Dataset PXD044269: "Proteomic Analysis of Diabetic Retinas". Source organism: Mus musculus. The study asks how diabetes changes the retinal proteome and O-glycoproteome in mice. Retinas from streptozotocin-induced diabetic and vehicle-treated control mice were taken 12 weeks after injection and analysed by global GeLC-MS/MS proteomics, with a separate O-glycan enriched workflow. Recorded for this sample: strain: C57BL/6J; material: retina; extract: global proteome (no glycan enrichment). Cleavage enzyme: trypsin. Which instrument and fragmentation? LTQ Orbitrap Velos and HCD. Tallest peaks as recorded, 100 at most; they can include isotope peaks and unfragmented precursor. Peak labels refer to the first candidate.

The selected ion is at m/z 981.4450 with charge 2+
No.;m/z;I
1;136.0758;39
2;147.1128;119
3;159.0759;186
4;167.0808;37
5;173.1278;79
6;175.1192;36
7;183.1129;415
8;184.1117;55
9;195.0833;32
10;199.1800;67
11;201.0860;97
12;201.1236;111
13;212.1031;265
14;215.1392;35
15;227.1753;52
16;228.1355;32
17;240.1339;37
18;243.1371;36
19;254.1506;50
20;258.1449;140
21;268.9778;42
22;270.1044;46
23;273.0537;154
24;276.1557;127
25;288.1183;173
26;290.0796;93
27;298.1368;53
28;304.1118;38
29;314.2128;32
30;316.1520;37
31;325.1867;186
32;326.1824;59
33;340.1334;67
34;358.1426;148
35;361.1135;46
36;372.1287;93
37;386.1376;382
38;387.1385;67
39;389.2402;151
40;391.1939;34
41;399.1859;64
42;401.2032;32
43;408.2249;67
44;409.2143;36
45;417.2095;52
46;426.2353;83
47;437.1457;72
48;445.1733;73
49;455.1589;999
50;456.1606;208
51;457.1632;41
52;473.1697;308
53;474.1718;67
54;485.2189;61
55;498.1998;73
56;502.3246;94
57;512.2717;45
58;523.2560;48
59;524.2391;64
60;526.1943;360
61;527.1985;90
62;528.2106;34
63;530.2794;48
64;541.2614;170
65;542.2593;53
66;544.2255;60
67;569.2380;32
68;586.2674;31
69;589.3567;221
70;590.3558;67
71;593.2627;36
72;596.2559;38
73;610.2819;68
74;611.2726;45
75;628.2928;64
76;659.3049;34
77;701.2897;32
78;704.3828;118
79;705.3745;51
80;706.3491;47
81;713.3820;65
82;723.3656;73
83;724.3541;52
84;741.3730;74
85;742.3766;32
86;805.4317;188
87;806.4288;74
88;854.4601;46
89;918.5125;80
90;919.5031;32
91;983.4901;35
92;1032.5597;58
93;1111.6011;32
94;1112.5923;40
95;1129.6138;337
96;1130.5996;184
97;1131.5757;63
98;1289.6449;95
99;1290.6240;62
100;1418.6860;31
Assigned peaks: 147.1128 [y1], 159.0759 [int SA], 173.1278 [int LS-CO], 183.1129 [int LS-H2O], 199.1800 [int LL-CO], 201.0860 [int AE], 201.1236 [int LS], 212.1031 [int PN], 215.1392 [int LT], 227.1753 [int LL], 228.1355 [int NL], 258.1449 [y2-H2O], 273.0537 [b2], 276.1557 [y2], 288.1183 [int SAE], 290.0796 [int EC[Carbamidomethyl]], 304.1118 [int TDS], 316.1520 [int DSL], 325.1867 [int PNL], 358.1426 [a3], 386.1376 [b3], 387.1385 [b3 M+1], 389.2402 [y3], 401.2032 [int ELSA], 426.2353 [int PNLT], 445.1733 [a4], 455.1589 [b4-H2O], 456.1606 [b4-H2O M+1], 457.1632 [b4-H2O M+2], 473.1697 [b4], 474.1718 [b4 M+1], 485.2189 [int C[Carbamidomethyl]PNL], 502.3246 [y4], 526.1943 [b5-H2O], 527.1985 [b5-H2O M+1], 541.2614 [int PNLTD], 589.3567 [y5], 590.3558 [y5 M+1], 628.2928 [int PNLTDS], 704.3828 [y6], 805.4317 [y7], 806.4288 [y7 M+1], 918.5125 [y8], 1032.5597 [y9], 1111.6011 [y10-H2O], 1112.5923 [y10-NH3], 1129.6138 [y10], 1289.6449 [y11], 1418.6860 [y12]
Match: C[Pyro-carbamidomethyl]ELSAEC[Carbamidomethyl]PNLTDSLLEK 0.75
Measured neutral mass: 1960.875 Da